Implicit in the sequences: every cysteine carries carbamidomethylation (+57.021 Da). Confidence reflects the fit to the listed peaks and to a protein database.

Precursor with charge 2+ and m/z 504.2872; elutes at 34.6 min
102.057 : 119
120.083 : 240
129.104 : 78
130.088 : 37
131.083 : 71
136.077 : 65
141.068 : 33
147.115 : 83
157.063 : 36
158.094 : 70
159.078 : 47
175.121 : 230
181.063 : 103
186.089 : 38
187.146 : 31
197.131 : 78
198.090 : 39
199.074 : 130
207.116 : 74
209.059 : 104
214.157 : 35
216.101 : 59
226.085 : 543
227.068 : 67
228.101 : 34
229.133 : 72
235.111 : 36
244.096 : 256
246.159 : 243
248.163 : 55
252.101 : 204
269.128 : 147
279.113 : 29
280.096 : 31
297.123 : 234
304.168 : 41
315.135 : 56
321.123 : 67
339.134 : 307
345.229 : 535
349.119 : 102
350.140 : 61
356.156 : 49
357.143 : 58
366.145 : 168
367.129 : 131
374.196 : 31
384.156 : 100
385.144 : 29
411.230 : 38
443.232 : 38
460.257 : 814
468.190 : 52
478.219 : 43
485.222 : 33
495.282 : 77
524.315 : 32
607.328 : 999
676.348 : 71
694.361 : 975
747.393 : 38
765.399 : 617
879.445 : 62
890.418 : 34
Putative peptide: QLNQLYTK
Estimated probability: 0.90
PTMs: none; Chemical formula: C45H74N12O14; Calculated mass: 1006.5447 Da; Backbone bonds with an ion: 4 of 7; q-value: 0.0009; From protein: Metallophosphoesterase (RAK27_00075, A0AAW9JTN0); Residues: 90-97; Precursor neutral mass: 1006.560 Da
Fragment matches:
m/z 147.115: y_1
m/z 495.282: parent-H2O++
m/z 136.077: immonium Y
m/z 248.163: y_2
m/z 411.230: y_3
m/z 130.088: y_1-NH3
m/z 214.157: a_2
m/z 524.315: y_4

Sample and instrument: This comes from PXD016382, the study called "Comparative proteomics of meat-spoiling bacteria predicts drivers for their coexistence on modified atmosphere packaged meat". Recorded for this sample: material: bacterial cells; medium: meat simulation medium; time: exponential growth phase. The proteins were cleaved with trypsin. Mass spectrometer: Q Exactive HF-X. Fragmentation method: HCD.